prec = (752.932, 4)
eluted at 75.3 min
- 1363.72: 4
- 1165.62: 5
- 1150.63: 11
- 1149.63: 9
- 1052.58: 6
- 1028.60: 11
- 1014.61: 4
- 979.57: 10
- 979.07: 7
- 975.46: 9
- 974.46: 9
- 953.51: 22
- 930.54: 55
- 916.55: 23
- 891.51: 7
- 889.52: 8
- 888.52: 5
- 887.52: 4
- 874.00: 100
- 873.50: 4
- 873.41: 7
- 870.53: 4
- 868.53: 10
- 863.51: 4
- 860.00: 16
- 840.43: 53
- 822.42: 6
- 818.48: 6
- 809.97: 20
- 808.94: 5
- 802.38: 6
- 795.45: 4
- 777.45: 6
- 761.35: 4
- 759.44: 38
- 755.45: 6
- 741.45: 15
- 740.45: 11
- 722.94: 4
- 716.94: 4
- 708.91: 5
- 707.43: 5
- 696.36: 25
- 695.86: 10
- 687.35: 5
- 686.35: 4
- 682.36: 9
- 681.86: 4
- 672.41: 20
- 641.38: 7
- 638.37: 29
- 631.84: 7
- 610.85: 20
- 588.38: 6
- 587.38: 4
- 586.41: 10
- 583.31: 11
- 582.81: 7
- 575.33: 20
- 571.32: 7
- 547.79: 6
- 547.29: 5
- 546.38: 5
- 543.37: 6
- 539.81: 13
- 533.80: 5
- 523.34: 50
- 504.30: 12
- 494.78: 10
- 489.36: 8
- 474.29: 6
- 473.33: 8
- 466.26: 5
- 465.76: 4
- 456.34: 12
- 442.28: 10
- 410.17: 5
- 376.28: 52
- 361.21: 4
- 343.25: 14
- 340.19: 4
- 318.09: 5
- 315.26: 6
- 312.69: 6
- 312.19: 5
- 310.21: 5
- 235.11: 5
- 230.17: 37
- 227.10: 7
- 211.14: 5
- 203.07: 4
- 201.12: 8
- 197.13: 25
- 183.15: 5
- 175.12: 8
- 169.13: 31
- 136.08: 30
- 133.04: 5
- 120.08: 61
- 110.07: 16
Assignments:
  120.08 Imm-F
  169.13 PV-CO internal
  183.15 LP-CO internal
  197.13 PV internal
  201.12 LS internal
  203.07 SD internal
  211.14 LP internal
  230.17 intact tag
  310.21 LPV internal
  315.26 a1
  318.09 SDD internal
  343.25 b1
  376.28 y1
  456.34 b2
  523.34 y2
  543.37 b3
  638.37 y3
  672.41 b4
  759.44 b5
  809.97 b13²⁺
  822.42 y5-H2O
  840.43 y5
  874.00 b14²⁺
  930.54 b15²⁺
  953.51 y6
  979.07 b16²⁺
  979.57 b16²⁺ iso1
  1028.60 b17²⁺
  1052.58 y7
  1149.63 y8
  1150.63 y8 iso1
Rank 1: [+229.1629]-ILSESPPPARLDIQLPVISDDFK[+229.1629] - 0.99
Calculated mass: 3007.7000 Da
Cleavages seen: 14 of 22
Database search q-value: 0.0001
Protein: Tripartite motif-containing protein 72 (Trim72, Q1XH17)
Residues: 251-273
Order taken from the database: P6-I13, S19-D20

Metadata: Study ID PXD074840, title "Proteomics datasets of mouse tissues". Derived from Mus musculus. The sample: strain: C57BL/6N; sex: male and female mixed in TMT set. Proteolysis was carried out with trypsin. How were the spectra acquired? On Orbitrap Exploris 240, using HCD.